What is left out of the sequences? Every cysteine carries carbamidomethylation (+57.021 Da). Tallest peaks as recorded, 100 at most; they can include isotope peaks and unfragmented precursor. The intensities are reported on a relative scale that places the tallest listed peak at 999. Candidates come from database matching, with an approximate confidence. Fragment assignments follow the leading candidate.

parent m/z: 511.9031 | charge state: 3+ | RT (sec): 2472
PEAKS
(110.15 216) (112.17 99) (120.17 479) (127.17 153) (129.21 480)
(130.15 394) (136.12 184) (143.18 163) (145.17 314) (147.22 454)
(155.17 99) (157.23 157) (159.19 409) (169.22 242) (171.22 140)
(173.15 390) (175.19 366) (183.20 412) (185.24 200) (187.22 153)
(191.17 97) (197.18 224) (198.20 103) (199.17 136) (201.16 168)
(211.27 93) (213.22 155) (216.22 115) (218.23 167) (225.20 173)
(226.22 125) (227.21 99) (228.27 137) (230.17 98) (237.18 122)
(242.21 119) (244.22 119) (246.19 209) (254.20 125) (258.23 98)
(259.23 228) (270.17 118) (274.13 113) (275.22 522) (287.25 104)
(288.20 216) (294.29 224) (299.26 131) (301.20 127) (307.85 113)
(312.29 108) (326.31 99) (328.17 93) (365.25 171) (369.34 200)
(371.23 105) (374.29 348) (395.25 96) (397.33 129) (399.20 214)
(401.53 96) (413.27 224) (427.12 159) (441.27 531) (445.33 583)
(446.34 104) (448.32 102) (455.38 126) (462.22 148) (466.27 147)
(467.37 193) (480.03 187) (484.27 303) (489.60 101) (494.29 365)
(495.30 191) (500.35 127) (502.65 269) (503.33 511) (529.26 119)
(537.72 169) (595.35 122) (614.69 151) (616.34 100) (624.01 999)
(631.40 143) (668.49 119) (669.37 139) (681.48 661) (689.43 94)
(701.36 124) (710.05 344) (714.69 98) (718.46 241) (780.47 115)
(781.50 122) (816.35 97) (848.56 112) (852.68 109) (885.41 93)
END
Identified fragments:
147.22  y1
218.23  y2
275.22  y3
374.29  y4
445.33  y5
631.40  y6
718.46  y7
595.35  y11 2+
624.01  y12 2+
681.48  y13 2+
710.05  y14 2+
173.15  b2
288.20  b3
616.34  b6
816.35  b8
129.21  y1-H2O
201.16  y2-NH3
258.23  y3-NH3
270.17  b3-H2O
328.17  b4-NH3
145.17  a2
159.19  W immonium
446.34  y5 M+1
Top hit: DGN[Deamidated]GDRAESWAVGAK
P(correct): 98%
PTMs: deamidation on N3
Calculated mass: 1532.6855 Da
Mass error: +1.3 ppm
Intensity explained: 35%
Backbone bonds with an ion: 12 of 14
Neutral mass: 1532.687 Da
Order not shown by the fragments: D5-R6, A7-E8

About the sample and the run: Species: Salmonella phage SPN3US. Sample details: material: cells; medium: M9CA medium with glucose. The digesting enzyme was trypsin. Instrument | Orbitrap Fusion Lumos. Fragments were measured at unit resolution, so match them within 0.5 m/z.